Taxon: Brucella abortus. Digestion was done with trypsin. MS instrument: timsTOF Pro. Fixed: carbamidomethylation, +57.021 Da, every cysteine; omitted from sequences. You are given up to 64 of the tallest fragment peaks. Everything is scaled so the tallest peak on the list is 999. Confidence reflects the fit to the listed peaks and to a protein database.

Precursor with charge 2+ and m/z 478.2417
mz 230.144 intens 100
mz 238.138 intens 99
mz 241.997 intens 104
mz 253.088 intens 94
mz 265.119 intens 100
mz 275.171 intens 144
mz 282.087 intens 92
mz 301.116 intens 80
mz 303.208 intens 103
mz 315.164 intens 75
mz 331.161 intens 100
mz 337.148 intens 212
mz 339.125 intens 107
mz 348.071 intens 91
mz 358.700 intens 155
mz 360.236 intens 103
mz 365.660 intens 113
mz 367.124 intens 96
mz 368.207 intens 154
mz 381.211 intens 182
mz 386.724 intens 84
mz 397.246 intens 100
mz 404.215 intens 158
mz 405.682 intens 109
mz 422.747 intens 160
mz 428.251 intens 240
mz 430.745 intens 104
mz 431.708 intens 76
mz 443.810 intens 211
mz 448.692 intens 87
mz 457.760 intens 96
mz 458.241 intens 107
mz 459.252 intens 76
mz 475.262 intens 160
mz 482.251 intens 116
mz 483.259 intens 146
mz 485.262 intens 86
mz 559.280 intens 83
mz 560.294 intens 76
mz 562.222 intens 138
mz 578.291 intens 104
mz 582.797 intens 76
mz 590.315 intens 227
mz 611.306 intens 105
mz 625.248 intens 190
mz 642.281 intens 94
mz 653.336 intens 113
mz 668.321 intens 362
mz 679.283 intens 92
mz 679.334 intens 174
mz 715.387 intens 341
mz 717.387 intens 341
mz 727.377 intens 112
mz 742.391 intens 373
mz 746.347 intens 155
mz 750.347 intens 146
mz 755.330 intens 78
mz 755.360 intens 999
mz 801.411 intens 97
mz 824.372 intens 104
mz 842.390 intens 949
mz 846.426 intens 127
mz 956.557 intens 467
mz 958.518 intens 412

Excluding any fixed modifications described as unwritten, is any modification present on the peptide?
Negative.

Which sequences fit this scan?
1. LSSGETYAK (99%)

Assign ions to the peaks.
381.211 y3 +YAK
611.306 y5 +ET
668.321 y6 +G
755.360 y7 +S
842.390 y8 +S
824.372 y8-H2O

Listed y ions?
y3, y5, y6, y7 and y8.

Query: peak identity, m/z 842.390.
m/z: 842.390 | Ion: y8 | Description: the last 8 residues (SSGETYAK), charge 1+

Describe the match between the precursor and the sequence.
Taking 478.2402 as the calculated m/z, the error equals +3.2 ppm.